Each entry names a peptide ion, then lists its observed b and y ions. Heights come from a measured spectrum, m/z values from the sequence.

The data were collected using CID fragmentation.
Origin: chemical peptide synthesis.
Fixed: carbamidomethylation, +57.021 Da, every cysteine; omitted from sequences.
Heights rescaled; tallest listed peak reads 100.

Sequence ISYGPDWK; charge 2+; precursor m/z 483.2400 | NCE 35
[
201.1234=27 (b2)
333.1921=36 (y2)
364.1867=2 (b3)
383.1819=22 (y6^2+)
421.2082=7 (b4)
426.6980=1 (y7^2+)
448.2191=2 (y3)
545.2719=12 (y4)
602.2933=29 (y5)
633.2878=29 (b6)
765.3566=100 (y6)
819.3672=2 (b7)
852.3887=26 (y7)
]

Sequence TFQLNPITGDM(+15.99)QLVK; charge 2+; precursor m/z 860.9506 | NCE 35
[
359.2653=2 (y3)
377.1819=5 (b3)
487.3239=2 (y4)
490.2660=5 (b4)
559.2997=3 (y10^2+)
604.3090=17 (b5)
616.3212=2 (y11^2+)
634.3593=3 (y5)
701.3617=2 (b6)
736.8925=7 (y13^2+)
749.3862=4 (y6)
806.4077=26 (y7)
814.4457=5 (b7)
907.4553=17 (y8)
915.4935=7 (b8)
972.5149=2 (b9)
1020.5394=5 (y9)
1087.5419=1 (b10)
1117.5922=100 (y10)
1231.6351=23 (y11)
1234.5773=2 (b11)
1344.7191=7 (y12)
1362.6359=1 (b12)
1475.7198=3 (b13)
1574.7883=9 (b14)
]

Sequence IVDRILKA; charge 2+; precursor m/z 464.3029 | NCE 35
[
213.1598=8 (b2)
218.1499=13 (y2)
242.6475=8 (b4^2+)
328.1867=9 (b3)
331.2340=9 (y3)
358.2267=1 (y6^2+)
407.7609=16 (y7^2+)
419.7791=100 (b7^2+)
444.3181=6 (y4)
484.2878=4 (b4)
597.3719=10 (b5)
600.4191=10 (y5)
710.4559=71 (b6)
715.4461=23 (y6)
814.5145=4 (y7)
]

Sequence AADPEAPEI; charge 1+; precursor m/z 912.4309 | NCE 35
[
358.1973=14 (y3)
429.2344=6 (y4)
484.2038=6 (b5)
555.2409=100 (b6)
652.2937=3 (b7)
655.3297=27 (y6)
770.3567=8 (y7)
781.3363=13 (b8)
]

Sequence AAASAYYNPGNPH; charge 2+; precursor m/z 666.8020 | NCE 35
[
214.1186=2 (b3)
253.1295=31 (y2)
301.1506=5 (b4)
367.1725=12 (y3)
372.1878=14 (b5)
424.1939=6 (y4)
481.2118=3 (y8^2+)
516.7303=18 (y9^2+)
521.2466=100 (y5)
535.2511=26 (b6)
560.2463=10 (y10^2+)
595.7649=26 (y11^2+)
631.2834=7 (y12^2+)
635.2896=66 (y6)
698.3144=27 (b7)
798.3529=72 (y7)
812.3574=35 (b8)
909.4101=4 (b9)
961.4163=84 (y8)
966.4316=24 (b10)
1032.4534=18 (y9)
1080.4745=49 (b11)
1119.4854=10 (y10)
1177.5272=4 (b12)
1190.5225=2 (y11)
]

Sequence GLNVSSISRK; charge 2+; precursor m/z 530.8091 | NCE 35
[
171.1128=5 (b2)
285.1557=29 (b3)
303.2139=3 (y2)
339.2007=7 (y6^2+)
384.2242=11 (b4)
388.7349=3 (y7^2+)
390.2459=14 (y3)
445.7563=50 (y8^2+)
457.7563=2 (b9^2+)
471.2562=5 (b5)
502.2984=7 (y9^2+)
503.3300=12 (y4)
558.2882=2 (b6)
590.3621=27 (y5)
671.3723=2 (b7)
677.3940=100 (y6)
758.4043=2 (b8)
776.4625=17 (y7)
890.5054=8 (y8)
914.5054=8 (b9)
]

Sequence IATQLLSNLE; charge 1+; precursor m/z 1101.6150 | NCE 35
[
414.2347=2 (b4)
527.3188=9 (b5)
575.3035=2 (y5)
640.4028=12 (b6)
688.3876=4 (y6)
727.4349=6 (b7)
816.4462=2 (y7)
841.4778=31 (b8)
917.4938=4 (y8)
954.5618=100 (b9)
]

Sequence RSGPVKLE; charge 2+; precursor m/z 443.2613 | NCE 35
[
148.0604=7 (y1)
261.1445=35 (y2)
313.1927=1 (b6^2+)
369.7347=100 (b7^2+)
389.2395=9 (y3)
497.2831=30 (b5)
625.3780=70 (b6)
642.3821=1 (y6)
729.4141=1 (y7)
738.4621=4 (b7)
]

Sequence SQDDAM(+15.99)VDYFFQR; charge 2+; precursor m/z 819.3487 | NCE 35
[
303.1775=9 (y2)
331.1248=5 (b3)
446.1518=12 (b4)
450.2459=45 (y3)
517.1889=6 (b5)
596.7764=2 (y9^2+)
597.3143=64 (y4)
654.2899=1 (y10^2+)
664.2243=15 (b6)
711.8033=5 (y11^2+)
760.3777=47 (y5)
763.2927=26 (b7)
775.8326=5 (y12^2+)
875.4046=100 (y6)
878.3196=21 (b8)
974.4730=59 (y7)
1041.3829=24 (b9)
1121.5084=40 (y8)
1188.4514=20 (b10)
1192.5455=26 (y9)
1307.5725=17 (y10)
1335.5198=7 (b11)
1422.5995=37 (y11)
1463.5784=10 (b12)
]

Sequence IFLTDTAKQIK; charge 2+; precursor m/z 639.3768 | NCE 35
[
260.1969=6 (y2)
261.1598=27 (b2)
294.1974=4 (y5^2+)
344.7213=2 (y6^2+)
374.2438=6 (b3)
388.2554=10 (y3)
402.2347=4 (y7^2+)
445.7527=8 (b8^2+)
452.7585=12 (y8^2+)
475.2915=6 (b4)
509.7820=100 (b9^2+)
516.3504=12 (y4)
566.3240=10 (b10^2+)
582.8348=78 (y10^2+)
587.3875=16 (y5)
590.3184=10 (b5)
688.4352=31 (y6)
691.3661=6 (b6)
762.4033=10 (b7)
803.4622=43 (y7)
890.4982=8 (b8)
904.5098=78 (y8)
1017.5939=55 (y9)
1018.5568=37 (b9)
1131.6409=22 (b10)
1164.6624=4 (y10)
]

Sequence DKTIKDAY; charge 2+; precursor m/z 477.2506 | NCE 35
[
182.0812=22 (y1)
244.1292=29 (b2)
253.1183=9 (y2)
345.1768=14 (b3)
351.1951=2 (b6^2+)
368.1452=5 (y3)
386.7136=17 (b7^2+)
419.7371=58 (y7^2+)
458.2609=15 (b4)
496.2402=22 (y4)
586.3559=6 (b5)
609.3243=38 (y5)
701.3828=8 (b6)
710.3719=100 (y6)
772.4199=22 (b7)
]